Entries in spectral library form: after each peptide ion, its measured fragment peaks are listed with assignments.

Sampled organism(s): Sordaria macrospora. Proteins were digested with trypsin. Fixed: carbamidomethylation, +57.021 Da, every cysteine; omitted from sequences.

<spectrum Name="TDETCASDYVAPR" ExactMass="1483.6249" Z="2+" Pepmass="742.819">
<mz>127.087 129.066 133.043 136.076 145.097 155.082 155.118 171.076 173.092 175.119 189.087 199.072 213.087 217.082 219.116 231.097 242.113 245.076 247.111 255.144 262.086 270.109 272.171 276.156 288.119 299.061 301.813 328.114 343.208 346.125 353.146 355.108 359.156 373.116 410.171 429.160 442.276 447.172 481.245 502.250 589.282 605.341 688.350 720.366 738.337 739.349 807.397 809.387 878.440 904.424 920.422 1019.447 1021.444 1024.476 1025.483 1038.470 1039.473 1076.474 1126.520 1127.540 1139.516 1140.516 1239.536 1269.559</mz>
<relInt>6 6 7 11 11 8 15 22 9 12 23 6 13 89 65 8 6 14 20 10 12 12 59 6 16 9 10 13 73 41 6 6 6 9 14 15 19 17 8 27 21 63 7 30 7 13 82 18 86 13 7 8 11 7 20 37 100 30 9 12 19 68 40 18</relInt>
<label>"" "" "C(cam) immonium" "Y immonium" "" "" "" "" "" "y1" "a2" "b2-H2O" "internal ET-H2O" "b2" "" "internal ET" "" "internal DE" "" "y2-NH3" "internal TC" "" "y2" "" "" "" "" "b3-H2O" "y3" "b3" "" "" "" "" "" "b4-H2O" "y4" "b4" "" "" "" "y5" "" "y6" "" "" "y7" "" "y8" "" "" "" "y9-NH3" "" "" "y9" "" "" "" "" "y10" "" "" ""</label>
</spectrum>
Assignment confidence: 99%

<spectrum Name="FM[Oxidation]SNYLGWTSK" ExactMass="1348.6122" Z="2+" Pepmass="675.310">
<mz>110.071 120.081 129.102 130.086 136.076 147.113 159.091 171.113 175.118 201.123 203.118 214.086 217.081 219.149 230.150 231.113 234.145 247.143 259.122 260.196 278.083 286.140 295.111 335.192 365.143 373.209 387.188 407.265 429.268 458.299 482.287 506.332 521.271 532.812 560.295 578.292 590.322 604.340 618.836 643.314 662.421 682.409 687.339 688.360 691.376 773.401 815.422 831.429 832.453 834.472 843.414 854.439 942.476 943.488 963.576 968.473 977.462 994.376 1003.470 1037.492 1055.515 1064.618 1090.551 1236.649</mz>
<relInt>4 80 46 16 9 36 11 5 5 6 11 100 7 10 10 8 13 6 6 20 4 11 20 22 4 4 5 18 3 5 3 4 11 10 3 36 7 5 18 10 6 6 6 9 20 3 3 4 3 31 18 17 10 19 12 13 3 4 4 12 57 3 13 3</relInt>
<label>"" "F immonium" "y1-H2O" "y1-NH3" "Y immonium" "y1" "W immonium" "internal LG" "" "" "" "" "" "" "" "b2-CH4SO" "y2" "" "" "" "" "" "b2" "y3" "internal SNY" "" "" "" "" "" "" "" "y4" "" "" "y5" "" "" "" "precursor-CH4SO^2" "" "" "" "" "y6" "" "" "" "" "" "" "y7" "" "" "" "y8" "" "" "" "" "y9" "" "" ""</label>
</spectrum>
Assignment confidence: 90%

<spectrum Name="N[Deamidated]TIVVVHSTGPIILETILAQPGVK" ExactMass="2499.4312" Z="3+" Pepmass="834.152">
<mz>183.146 187.144 199.180 213.087 215.139 217.082 227.176 243.134 254.150 303.204 312.155 326.171 330.165 344.182 356.217 400.255 411.220 429.232 439.259 457.264 510.300 511.290 528.310 566.329 599.351 610.839 627.374 667.382 692.375 706.394 712.434 723.917 763.438 764.437 791.439 805.453 825.524 829.960 851.457 872.504 886.505 890.507 904.514 926.569 934.491 952.506 975.591 991.521 1003.597 1004.588 1009.529 1037.589 1055.605 1088.570 1106.575 1129.601 1150.668 1168.685 1191.655 1219.665 1332.747 1445.826 1657.871 1658.885</mz>
<relInt>3 4 5 4 6 5 9 7 8 2 11 22 13 6 2 100 3 13 6 2 15 23 23 2 61 2 4 9 2 5 75 4 4 8 3 2 23 6 4 2 2 4 4 37 8 9 2 5 4 2 26 8 30 2 4 2 4 14 22 92 80 11 2 7</relInt>
<label>"" "internal TI-CO" "internal II-CO" "" "internal TI" "b2" "internal II" "internal LE" "internal PGV" "y3" "b3-H2O" "internal LET-H2O" "b3" "internal LET" "internal ILE" "y4" "b4-H2O" "b4" "" "internal ILET" "b5-H2O" "y5-NH3" "b5" "" "y6" "" "b6" "" "" "" "y7" "" "" "b7" "" "" "y8" "b16-NH3^2" "b8" "" "b17-NH3^2" "" "" "y9" "b9-H2O" "b9" "" "b10-H2O" "" "" "b10" "y10-H2O" "y10" "b11-H2O" "b11" "" "y11-H2O" "y11" "" "b12" "b13" "b14" "" "b16-NH3"</label>
</spectrum>
Assignment confidence: 99%